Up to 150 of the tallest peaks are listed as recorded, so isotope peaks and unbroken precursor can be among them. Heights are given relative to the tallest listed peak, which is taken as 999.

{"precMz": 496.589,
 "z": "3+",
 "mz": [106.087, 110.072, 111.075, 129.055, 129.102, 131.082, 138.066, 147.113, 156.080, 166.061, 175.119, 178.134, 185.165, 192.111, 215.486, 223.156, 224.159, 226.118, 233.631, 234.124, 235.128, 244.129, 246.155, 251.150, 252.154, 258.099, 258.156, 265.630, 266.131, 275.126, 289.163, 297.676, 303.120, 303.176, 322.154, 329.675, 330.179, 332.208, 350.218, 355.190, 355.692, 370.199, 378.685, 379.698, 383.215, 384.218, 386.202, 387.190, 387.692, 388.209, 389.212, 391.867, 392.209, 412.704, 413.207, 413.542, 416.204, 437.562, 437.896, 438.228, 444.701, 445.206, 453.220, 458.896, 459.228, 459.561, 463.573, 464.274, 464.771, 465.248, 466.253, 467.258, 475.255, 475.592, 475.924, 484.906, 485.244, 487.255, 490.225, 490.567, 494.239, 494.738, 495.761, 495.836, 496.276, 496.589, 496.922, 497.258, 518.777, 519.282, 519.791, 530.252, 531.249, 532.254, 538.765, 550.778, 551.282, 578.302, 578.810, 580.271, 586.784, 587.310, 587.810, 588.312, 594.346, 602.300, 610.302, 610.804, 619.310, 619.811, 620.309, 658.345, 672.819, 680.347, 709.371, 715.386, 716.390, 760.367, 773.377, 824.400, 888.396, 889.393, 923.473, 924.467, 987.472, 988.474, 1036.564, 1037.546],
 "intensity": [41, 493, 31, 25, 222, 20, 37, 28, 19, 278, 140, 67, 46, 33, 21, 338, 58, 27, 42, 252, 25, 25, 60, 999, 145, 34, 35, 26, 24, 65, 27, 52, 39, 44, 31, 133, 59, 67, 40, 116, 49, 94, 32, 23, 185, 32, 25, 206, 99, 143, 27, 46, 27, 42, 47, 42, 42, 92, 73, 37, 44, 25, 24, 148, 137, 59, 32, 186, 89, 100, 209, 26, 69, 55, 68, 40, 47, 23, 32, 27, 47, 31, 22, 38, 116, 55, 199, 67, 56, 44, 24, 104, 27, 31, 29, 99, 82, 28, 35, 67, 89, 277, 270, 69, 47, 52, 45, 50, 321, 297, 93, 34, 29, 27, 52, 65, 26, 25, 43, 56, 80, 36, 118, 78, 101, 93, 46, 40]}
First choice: LHHLVDDKM[Oxidation]HAR
Est. probability: 99%
Lower-ranked matches: nothing close
Modified residues: oxidation on M9
Backbone bonds with an ion: 11 of 11
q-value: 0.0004
From protein: DNA-directed RNA polymerase subunit beta (rpoB, Q2SU19)
Location: 1261-1272
Protein's organism: Burkholderia thailandensis
Neutral mass: 1486.745 Da
Peaks accounted for: 175.119 (y1 +R); 246.155 (y2 +A); 383.215 (y3 +H); 192.111 (y3++); 530.252 (y4 +M[Oxidation]); 265.630 (y4++); 658.345 (y5 +K); 329.675 (y5++); 773.377 (y6 +D); 387.190 (y6++); 888.396 (y7 +D); 444.701 (y7++); 987.472 (y8 +V); 494.239 (y8++); 550.778 (y9++ +L); 619.310 (y10++ +H); 413.207 (y10+++); 458.896 (y11+++ +H); 251.150 (b2 +LH); 388.209 (b3 +H); 715.386 (b6 +LVD); 466.253 (y4-CH4SO); 233.631 (y4-CH4SO++); 594.346 (y5-CH4SO); 297.676 (y5-CH4SO++); 709.371 (y6-CH4SO); 355.190 (y6-CH4SO++); 824.400 (y7-CH4SO); 412.704 (y7-CH4SO++); 923.473 (y8-CH4SO); 518.777 (y9-CH4SO++); 587.310 (y10-CH4SO++); 610.302 (y10-H2O++); 610.804 (y10-NH3++); 370.199 (b3-H2O); 223.156 (a2); 475.255 (parent-CH4SO+++); 496.589 (parent+++); 244.129 (int. DK); 275.126 (int. HH); 350.218 (int. HLV); 465.248 (int. HLVD); 110.072 (Imm-H); 111.075 (Imm-H isotope); 224.159 (a2 isotope); 252.154 (b2 isotope); 330.179 (y5++ isotope); 355.692 (y6-CH4SO++ isotope); 384.218 (y3 isotope); 387.692 (y6++ isotope); 389.212 (b3 isotope); 413.542 (y10+++ isotope); 445.206 (y7++ isotope); 459.228 (y11+++ isotope); 459.561 (y11+++ 2nd isotope); 467.258 (y4-CH4SO isotope); 475.592 (parent-CH4SO+++ isotope); 475.924 (parent-CH4SO+++ 2nd isotope); 494.738 (y8++ isotope); 519.282 (y9-CH4SO++ isotope); 551.282 (y9++ isotope); 587.810 (y10-CH4SO++ isotope); 588.312 (y10-CH4SO++ 2nd isotope); 619.811 (y10++ isotope); 620.309 (y10++ 2nd isotope); 716.390 (b6 isotope); 889.393 (y7 isotope); 988.474 (y8 isotope)

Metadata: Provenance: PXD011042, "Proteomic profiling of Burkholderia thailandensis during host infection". The study covers Homo sapiens and Burkholderia thailandensis. The sample: extract: total lysate (input); fraction: gel band 10. Digestion: trypsin. Mass spectrometer: Q Exactive.